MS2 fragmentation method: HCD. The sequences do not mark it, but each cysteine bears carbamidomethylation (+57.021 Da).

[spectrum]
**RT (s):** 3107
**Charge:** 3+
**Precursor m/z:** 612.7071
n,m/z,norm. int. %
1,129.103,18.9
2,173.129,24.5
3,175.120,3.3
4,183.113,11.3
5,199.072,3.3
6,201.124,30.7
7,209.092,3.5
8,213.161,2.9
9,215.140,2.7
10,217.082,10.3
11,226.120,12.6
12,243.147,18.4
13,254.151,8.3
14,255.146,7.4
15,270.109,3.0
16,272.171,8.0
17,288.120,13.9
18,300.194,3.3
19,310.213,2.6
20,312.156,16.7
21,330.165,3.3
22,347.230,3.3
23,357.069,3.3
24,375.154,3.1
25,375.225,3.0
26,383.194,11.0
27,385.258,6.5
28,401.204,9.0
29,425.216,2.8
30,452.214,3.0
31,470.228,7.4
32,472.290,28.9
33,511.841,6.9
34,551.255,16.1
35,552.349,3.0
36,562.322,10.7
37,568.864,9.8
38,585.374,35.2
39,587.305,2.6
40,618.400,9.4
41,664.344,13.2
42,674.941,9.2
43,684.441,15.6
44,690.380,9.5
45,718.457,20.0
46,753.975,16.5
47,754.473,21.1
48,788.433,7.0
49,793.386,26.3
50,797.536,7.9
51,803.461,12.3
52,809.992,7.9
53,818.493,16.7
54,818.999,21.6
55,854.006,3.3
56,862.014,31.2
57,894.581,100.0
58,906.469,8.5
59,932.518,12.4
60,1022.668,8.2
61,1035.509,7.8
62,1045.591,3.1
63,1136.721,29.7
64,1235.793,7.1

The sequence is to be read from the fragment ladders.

The precursor has m/z 612.7071 and charge 3+, which gives a neutral mass of 1835.099 Da.

The y ions, taken from the C-terminus, build up from water plus a proton (19.018):
y1 175.120: +156.102 = R
y2 272.171: +97.051 = P
y3 385.258: +113.087 = L/I
y4 472.290: +87.032 = S
y5 585.374: +113.084 = L/I
y6 684.441: +99.067 = V
y7 797.536: +113.095 = L/I
y8 894.581: +97.045 = P
y9 1022.668: +128.087 = K
y10 1136.721: +114.053 = N
y11 1235.793: +99.072 = V
Delta mass, final y ion to intact peptide (MH+): 600.31 = a gap that this step does not resolve

b series | from N-terminus | start H+ (1.007):
b2 201.124: +200.117 = a gap, perhaps L/I + S, or T + V
b3 330.165: +129.041 = E
b4 401.204: +71.039 = A

b 401.204 plus y 1235.793 differs from the neutral mass plus two protons by 200.12 = a gap, perhaps L/I + S, or T + V

So far the sequence reads {200.117}EA{200.12}VNKPLVLSLPR, with masses in place of the unread parts. L stands for leucine or isoleucine, which have the same mass.

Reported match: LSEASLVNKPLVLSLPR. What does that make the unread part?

200.117 Da is LS, whose residues add up to 200.116.
200.12 Da is SL, whose residues add up to 200.116.
The peptide's calculated mass is 1835.088 Da.

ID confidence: 99%
Peak annotations:
y8: 894.581
y5: 585.374
y16^2+: 862.014
b2: 201.124
y10: 1136.721
y4: 472.290
a2: 173.129
y15^2+ isotope: 818.999
y14^2+ isotope: 754.473
y13^2+: 718.457
int NK: 243.147
y15^2+: 818.493
b3-H2O: 312.156
y14^2+: 753.975
y6: 684.441
int SEA: 288.120
b2-H2O: 183.113
b4-H2O: 383.194
int SE: 217.082
y10^2+: 568.864
y11^2+: 618.400
y12^2+: 674.941
b4: 401.204
y9: 1022.668
y2: 272.171
y7: 797.536
y2-NH3: 255.146
b5-H2O: 470.228
y11: 1235.793
y9^2+: 511.841
y3: 385.258
b3: 330.165
int SLV: 300.194
y1: 175.120
int SE-H2O: 199.072
int SEAS: 375.154
int SEA-H2O: 270.109
int LV: 213.161
int PLV: 310.213